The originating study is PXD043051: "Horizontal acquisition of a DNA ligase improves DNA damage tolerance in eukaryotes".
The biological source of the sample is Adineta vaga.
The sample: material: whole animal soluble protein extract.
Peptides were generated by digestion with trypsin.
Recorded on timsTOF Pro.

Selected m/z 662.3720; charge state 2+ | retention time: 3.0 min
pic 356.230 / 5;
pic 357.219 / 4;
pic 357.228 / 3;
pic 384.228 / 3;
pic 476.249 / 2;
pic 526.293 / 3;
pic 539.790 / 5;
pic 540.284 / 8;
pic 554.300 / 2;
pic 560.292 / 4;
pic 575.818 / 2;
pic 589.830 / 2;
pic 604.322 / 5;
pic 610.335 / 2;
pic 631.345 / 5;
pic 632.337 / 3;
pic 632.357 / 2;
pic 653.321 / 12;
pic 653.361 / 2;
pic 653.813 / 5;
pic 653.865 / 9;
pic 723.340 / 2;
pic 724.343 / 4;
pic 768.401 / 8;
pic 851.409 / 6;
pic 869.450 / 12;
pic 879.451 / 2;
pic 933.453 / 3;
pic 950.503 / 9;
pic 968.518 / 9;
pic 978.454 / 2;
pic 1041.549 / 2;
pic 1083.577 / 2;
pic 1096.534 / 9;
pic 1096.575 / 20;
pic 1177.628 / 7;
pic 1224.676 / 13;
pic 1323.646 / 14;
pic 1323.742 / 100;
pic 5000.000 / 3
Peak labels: 631.345 -> y_6, 768.401 -> y_7, 869.450 -> y_8, 968.518 -> y_9, 1096.575 -> y_11, 1224.676 -> y_12, 356.230 -> b_4, 950.503 -> b_10, 539.790 -> b_11++, 1177.628 -> b_12, 357.219 -> y_3-NH3, 476.249 -> y_9-NH3++, 540.284 -> y_11-NH3++, 604.322 -> y_12-NH3++, 653.361 -> precursor-H2O++, 653.865 -> precursor-NH3++, 1323.742 -> precursor
Leading candidate: VKGAVTHAADQVK (confident)
PTMs: none
Error: -0.9 ppm
Explained intensity: 71%
Precursor neutral mass: 1322.729 Da
Stretches of unproven order: G3-A4, A8-D10